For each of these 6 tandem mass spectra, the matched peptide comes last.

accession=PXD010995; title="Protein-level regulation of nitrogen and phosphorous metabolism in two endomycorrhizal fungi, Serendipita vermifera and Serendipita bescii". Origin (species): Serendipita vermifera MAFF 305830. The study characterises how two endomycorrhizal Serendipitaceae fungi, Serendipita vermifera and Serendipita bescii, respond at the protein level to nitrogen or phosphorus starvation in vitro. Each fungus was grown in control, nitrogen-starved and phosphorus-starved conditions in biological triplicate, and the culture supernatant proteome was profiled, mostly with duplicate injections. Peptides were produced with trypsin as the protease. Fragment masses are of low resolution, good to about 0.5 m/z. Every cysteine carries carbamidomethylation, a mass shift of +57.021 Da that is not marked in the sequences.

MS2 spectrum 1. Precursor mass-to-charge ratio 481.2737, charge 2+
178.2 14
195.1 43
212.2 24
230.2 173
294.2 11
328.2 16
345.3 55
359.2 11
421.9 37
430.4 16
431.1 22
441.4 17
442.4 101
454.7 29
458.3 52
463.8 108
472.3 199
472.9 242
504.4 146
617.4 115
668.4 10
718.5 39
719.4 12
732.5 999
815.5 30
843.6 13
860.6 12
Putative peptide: TQDLPLFK (confidence 99%)
Order not shown by the fragments: P5-L6
Peak annotations:
178.2 14 "unknown"
195.1 43 "unknown"
212.2 24 "b(2)-H2O"
230.2 173 "b(2)"
294.2 11 "y(2)"
328.2 16 "b(3)-NH3"
345.3 55 "b(3)"
359.2 11 "unknown"
421.9 37 "y(7)-H2O++"
430.4 16 "unknown"
431.1 22 "y(7)++"
441.4 17 "unknown"
442.4 101 "unknown"
454.7 29 "unknown"
458.3 52 "b(4)"
463.8 108 "unknown"
472.3 199 "precursor-H2O++"
472.9 242 "unknown"
504.4 146 "y(4)"
617.4 115 "y(5)"
668.4 10 "unknown"
718.5 39 "unknown"
719.4 12 "unknown"
732.5 999 "y(6)"
815.5 30 "b(7)"
843.6 13 "unknown"
860.6 12 "unknown"

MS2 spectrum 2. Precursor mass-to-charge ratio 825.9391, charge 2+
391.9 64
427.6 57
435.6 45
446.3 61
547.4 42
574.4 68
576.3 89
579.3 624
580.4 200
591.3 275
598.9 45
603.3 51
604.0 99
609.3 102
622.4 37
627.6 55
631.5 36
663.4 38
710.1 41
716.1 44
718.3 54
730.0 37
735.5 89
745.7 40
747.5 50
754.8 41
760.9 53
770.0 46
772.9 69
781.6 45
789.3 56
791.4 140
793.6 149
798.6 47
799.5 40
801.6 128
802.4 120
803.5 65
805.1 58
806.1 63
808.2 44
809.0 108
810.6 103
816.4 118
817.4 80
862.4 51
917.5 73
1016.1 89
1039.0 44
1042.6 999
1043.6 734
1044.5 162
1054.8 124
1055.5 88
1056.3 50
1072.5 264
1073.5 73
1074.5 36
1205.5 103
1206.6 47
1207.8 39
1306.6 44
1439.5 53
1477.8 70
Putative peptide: TNTEYPLPGVPHAVR (confidence 90%)
Order not shown by the fragments: T1-E4, P6-P8, G9-V10, P11-H12, A13-R15
Peak annotations:
391.9 64 "unknown"
427.6 57 "unknown"
435.6 45 "unknown"
446.3 61 "b(4)"
547.4 42 "unknown"
574.4 68 "unknown"
576.3 89 "unknown"
579.3 624 "y(5)"
580.4 200 "y(5) M+1"
591.3 275 "b(5)-H2O"
598.9 45 "unknown"
603.3 51 "unknown"
604.0 99 "unknown"
609.3 102 "b(5)"
622.4 37 "unknown"
627.6 55 "unknown"
631.5 36 "unknown"
663.4 38 "unknown"
710.1 41 "unknown"
716.1 44 "unknown"
718.3 54 "unknown"
730.0 37 "unknown"
735.5 89 "y(7)"
745.7 40 "unknown"
747.5 50 "unknown"
754.8 41 "unknown"
760.9 53 "unknown"
770.0 46 "unknown"
772.9 69 "unknown"
781.6 45 "unknown"
789.3 56 "unknown"
791.4 140 "a(7)"
793.6 149 "unknown"
798.6 47 "unknown"
799.5 40 "unknown"
801.6 128 "unknown"
802.4 120 "unknown"
803.5 65 "unknown"
805.1 58 "unknown"
806.1 63 "unknown"
808.2 44 "unknown"
809.0 108 "unknown"
810.6 103 "unknown"
816.4 118 "unknown"
817.4 80 "unknown"
862.4 51 "unknown"
917.5 73 "unknown"
1016.1 89 "unknown"
1039.0 44 "unknown"
1042.6 999 "y(10)"
1043.6 734 "y(10) M+1"
1044.5 162 "unknown"
1054.8 124 "unknown"
1055.5 88 "b(10)-NH3"
1056.3 50 "unknown"
1072.5 264 "b(10)"
1073.5 73 "b(10) M+1"
1074.5 36 "unknown"
1205.5 103 "y(11)"
1206.6 47 "y(11) M+1"
1207.8 39 "unknown"
1306.6 44 "b(12)"
1439.5 53 "unknown"
1477.8 70 "unknown"

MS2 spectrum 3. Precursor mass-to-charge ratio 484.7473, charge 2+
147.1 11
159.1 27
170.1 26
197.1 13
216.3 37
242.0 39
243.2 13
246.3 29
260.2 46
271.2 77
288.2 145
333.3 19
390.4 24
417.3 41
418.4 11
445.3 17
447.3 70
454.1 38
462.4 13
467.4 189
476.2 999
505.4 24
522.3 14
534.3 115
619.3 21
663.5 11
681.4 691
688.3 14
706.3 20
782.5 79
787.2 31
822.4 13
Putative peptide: WTFSGGSVK (confidence 99%)
Order not shown by the fragments: G6-S7
Peak annotations:
147.1 11 "unknown"
159.1 27 "unknown"
170.1 26 "unknown"
197.1 13 "unknown"
216.3 37 "unknown"
242.0 39 "unknown"
243.2 13 "unknown"
246.3 29 "y(2)"
260.2 46 "a(2)"
271.2 77 "unknown"
288.2 145 "b(2)"
333.3 19 "unknown"
390.4 24 "y(4)"
417.3 41 "b(3)-H2O"
418.4 11 "b(3)-H2O M+1"
445.3 17 "unknown"
447.3 70 "y(5)"
454.1 38 "unknown"
462.4 13 "unknown"
467.4 189 "unknown"
476.2 999 "precursor-H2O++"
505.4 24 "unknown"
522.3 14 "b(4)"
534.3 115 "y(6)"
619.3 21 "b(6)-NH3"
663.5 11 "unknown"
681.4 691 "y(7)"
688.3 14 "unknown"
706.3 20 "unknown"
782.5 79 "y(8)"
787.2 31 "unknown"
822.4 13 "b(8)"

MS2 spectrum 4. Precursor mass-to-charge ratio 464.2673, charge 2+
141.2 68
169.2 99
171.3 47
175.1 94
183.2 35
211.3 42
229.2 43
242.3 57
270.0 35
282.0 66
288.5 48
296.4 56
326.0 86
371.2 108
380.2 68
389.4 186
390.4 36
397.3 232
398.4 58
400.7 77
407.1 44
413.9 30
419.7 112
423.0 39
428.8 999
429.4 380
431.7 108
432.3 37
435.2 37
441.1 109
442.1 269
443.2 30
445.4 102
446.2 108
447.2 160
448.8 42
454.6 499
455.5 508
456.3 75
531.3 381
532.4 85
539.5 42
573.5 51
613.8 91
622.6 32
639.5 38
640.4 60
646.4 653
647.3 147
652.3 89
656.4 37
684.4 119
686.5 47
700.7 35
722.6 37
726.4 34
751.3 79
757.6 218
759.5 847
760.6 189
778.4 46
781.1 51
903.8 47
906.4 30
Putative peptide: APLDAATIR (confidence 99%)
Order not shown by the fragments: none
Peak annotations:
141.2 68 "a(2)"
169.2 99 "b(2)"
171.3 47 "unknown"
175.1 94 "y(1)"
183.2 35 "unknown"
211.3 42 "unknown"
229.2 43 "unknown"
242.3 57 "unknown"
270.0 35 "unknown"
282.0 66 "unknown"
288.5 48 "unknown"
296.4 56 "unknown"
326.0 86 "unknown"
371.2 108 "y(3)-H2O or y(7)-H2O++"
380.2 68 "unknown"
389.4 186 "y(3)"
390.4 36 "y(3) M+1"
397.3 232 "b(4)"
398.4 58 "b(4) M+1"
400.7 77 "unknown"
407.1 44 "unknown"
413.9 30 "unknown"
419.7 112 "unknown"
423.0 39 "unknown"
428.8 999 "y(8)++"
429.4 380 "unknown"
431.7 108 "unknown"
432.3 37 "unknown"
435.2 37 "unknown"
441.1 109 "unknown"
442.1 269 "unknown"
443.2 30 "unknown"
445.4 102 "unknown"
446.2 108 "unknown"
447.2 160 "unknown"
448.8 42 "unknown"
454.6 499 "unknown"
455.5 508 "precursor-H2O++"
456.3 75 "unknown"
531.3 381 "y(5)"
532.4 85 "y(5) M+1"
539.5 42 "unknown"
573.5 51 "unknown"
613.8 91 "unknown"
622.6 32 "unknown"
639.5 38 "unknown"
640.4 60 "b(7)"
646.4 653 "y(6)"
647.3 147 "y(6) M+1"
652.3 89 "unknown"
656.4 37 "unknown"
684.4 119 "unknown"
686.5 47 "unknown"
700.7 35 "unknown"
722.6 37 "unknown"
726.4 34 "unknown"
751.3 79 "unknown"
757.6 218 "unknown"
759.5 847 "y(7)"
760.6 189 "y(7) M+1"
778.4 46 "unknown"
781.1 51 "unknown"
903.8 47 "unknown"
906.4 30 "unknown"

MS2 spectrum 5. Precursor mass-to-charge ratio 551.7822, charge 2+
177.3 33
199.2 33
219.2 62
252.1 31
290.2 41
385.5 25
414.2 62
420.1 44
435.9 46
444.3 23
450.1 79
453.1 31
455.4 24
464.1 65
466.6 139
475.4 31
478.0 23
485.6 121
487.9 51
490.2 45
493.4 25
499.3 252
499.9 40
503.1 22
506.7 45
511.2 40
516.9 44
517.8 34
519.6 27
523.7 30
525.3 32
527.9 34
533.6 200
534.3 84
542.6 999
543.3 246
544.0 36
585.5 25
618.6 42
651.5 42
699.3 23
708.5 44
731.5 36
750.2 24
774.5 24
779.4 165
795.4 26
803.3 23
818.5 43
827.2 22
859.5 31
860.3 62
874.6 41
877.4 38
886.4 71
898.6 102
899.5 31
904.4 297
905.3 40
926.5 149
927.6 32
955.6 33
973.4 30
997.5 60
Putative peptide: VVTDHVGAFAS (confidence 99%)
Order not shown by the fragments: D4-G7
Peak annotations:
177.3 33 "unknown"
199.2 33 "b(2)"
219.2 62 "unknown"
252.1 31 "unknown"
290.2 41 "unknown"
385.5 25 "unknown"
414.2 62 "unknown"
420.1 44 "unknown"
435.9 46 "unknown"
444.3 23 "unknown"
450.1 79 "unknown"
453.1 31 "unknown"
455.4 24 "unknown"
464.1 65 "unknown"
466.6 139 "unknown"
475.4 31 "unknown"
478.0 23 "unknown"
485.6 121 "unknown"
487.9 51 "unknown"
490.2 45 "unknown"
493.4 25 "unknown"
499.3 252 "b(10)++"
499.9 40 "unknown"
503.1 22 "unknown"
506.7 45 "unknown"
511.2 40 "unknown"
516.9 44 "unknown"
517.8 34 "unknown"
519.6 27 "unknown"
523.7 30 "unknown"
525.3 32 "unknown"
527.9 34 "unknown"
533.6 200 "unknown"
534.3 84 "b(5)-H2O"
542.6 999 "precursor-H2O++"
543.3 246 "unknown"
544.0 36 "unknown"
585.5 25 "unknown"
618.6 42 "unknown"
651.5 42 "unknown"
699.3 23 "unknown"
708.5 44 "b(7)"
731.5 36 "unknown"
750.2 24 "unknown"
774.5 24 "unknown"
779.4 165 "b(8)"
795.4 26 "unknown"
803.3 23 "y(8)"
818.5 43 "unknown"
827.2 22 "unknown"
859.5 31 "unknown"
860.3 62 "unknown"
874.6 41 "unknown"
877.4 38 "unknown"
886.4 71 "y(9)-H2O"
898.6 102 "a(9)"
899.5 31 "unknown"
904.4 297 "y(9)"
905.3 40 "y(9) M+1"
926.5 149 "b(9)"
927.6 32 "b(9) M+1"
955.6 33 "unknown"
973.4 30 "unknown"
997.5 60 "b(10)"

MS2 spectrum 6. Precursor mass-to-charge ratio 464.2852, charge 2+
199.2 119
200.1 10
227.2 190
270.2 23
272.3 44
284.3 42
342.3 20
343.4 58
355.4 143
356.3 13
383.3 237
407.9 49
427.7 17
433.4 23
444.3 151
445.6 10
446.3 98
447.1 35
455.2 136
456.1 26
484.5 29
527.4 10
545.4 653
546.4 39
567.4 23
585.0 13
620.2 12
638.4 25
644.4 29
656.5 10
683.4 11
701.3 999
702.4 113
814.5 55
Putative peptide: ILGVTTAPR (confidence 99%)
Order not shown by the fragments: P8-R9
Peak annotations:
199.2 119 "a(2)"
200.1 10 "unknown"
227.2 190 "b(2)"
270.2 23 "unknown"
272.3 44 "y(2)"
284.3 42 "b(3)"
342.3 20 "unknown"
343.4 58 "y(3)"
355.4 143 "a(4)"
356.3 13 "unknown"
383.3 237 "b(4)"
407.9 49 "y(8)++"
427.7 17 "unknown"
433.4 23 "unknown"
444.3 151 "y(4)"
445.6 10 "unknown"
446.3 98 "unknown"
447.1 35 "unknown"
455.2 136 "precursor-H2O++"
456.1 26 "unknown"
484.5 29 "b(5)"
527.4 10 "unknown"
545.4 653 "y(5)"
546.4 39 "y(5) M+1"
567.4 23 "b(6)-H2O"
585.0 13 "unknown"
620.2 12 "unknown"
638.4 25 "b(7)-H2O"
644.4 29 "y(6)"
656.5 10 "b(7)"
683.4 11 "unknown"
701.3 999 "y(7)"
702.4 113 "y(7) M+1"
814.5 55 "y(8)"